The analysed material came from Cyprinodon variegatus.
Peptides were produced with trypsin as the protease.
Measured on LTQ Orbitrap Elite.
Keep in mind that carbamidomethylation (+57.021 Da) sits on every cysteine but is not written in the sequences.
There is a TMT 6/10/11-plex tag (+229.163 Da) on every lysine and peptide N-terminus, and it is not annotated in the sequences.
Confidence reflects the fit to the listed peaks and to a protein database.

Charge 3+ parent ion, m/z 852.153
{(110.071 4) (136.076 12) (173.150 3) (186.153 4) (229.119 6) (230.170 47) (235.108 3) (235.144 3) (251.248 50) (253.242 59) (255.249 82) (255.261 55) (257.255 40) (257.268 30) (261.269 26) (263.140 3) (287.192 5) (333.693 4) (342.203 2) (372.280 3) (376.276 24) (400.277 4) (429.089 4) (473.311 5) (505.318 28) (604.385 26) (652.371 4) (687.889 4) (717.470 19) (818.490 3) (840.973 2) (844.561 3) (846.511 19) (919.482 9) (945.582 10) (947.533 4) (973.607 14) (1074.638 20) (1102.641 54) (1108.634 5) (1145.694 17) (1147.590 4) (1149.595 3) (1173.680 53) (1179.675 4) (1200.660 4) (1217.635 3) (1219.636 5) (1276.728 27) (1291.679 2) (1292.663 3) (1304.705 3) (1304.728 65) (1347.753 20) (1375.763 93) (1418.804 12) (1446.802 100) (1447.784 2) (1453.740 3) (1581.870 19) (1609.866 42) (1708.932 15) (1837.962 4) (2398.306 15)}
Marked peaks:
- 376.28: y1
- 505.32: y2
- 604.39: y3
- 717.47: y4
- 846.51: y5
- 945.58: y6
- 1108.63: y7
- 1179.68: y8
- 287.19: b1
- 400.28: b2
- 844.56: b4
- 973.61: b5
- 1102.64: b6
- 1173.68: b7
- 1304.73: b8
- 1375.76: b9
- 1446.80: b10
- 1609.87: b11
- 1708.93: b12
- 1837.96: b13
- 919.48: b13^2
- 372.28: a2
- 1145.69: a7
- 1276.73: a8
- 1418.80: a10
- 1581.87: a11
- 229.12: int(VE)
- 235.11: int(AY)
- 235.14: int(YV-CO)
- 263.14: int(YV)
- 342.20: int(VEL)
- 136.08: imm. Y
- 230.17: whole tag
Suggested sequence: GLSKEEAMAAYVELVEK
Certainty: 0.99
PTMs: only the fixed ones; Monoisotopic mass: 2553.4333 Da; Bond coverage: 15 of 16; Measured neutral mass: 2553.437 Da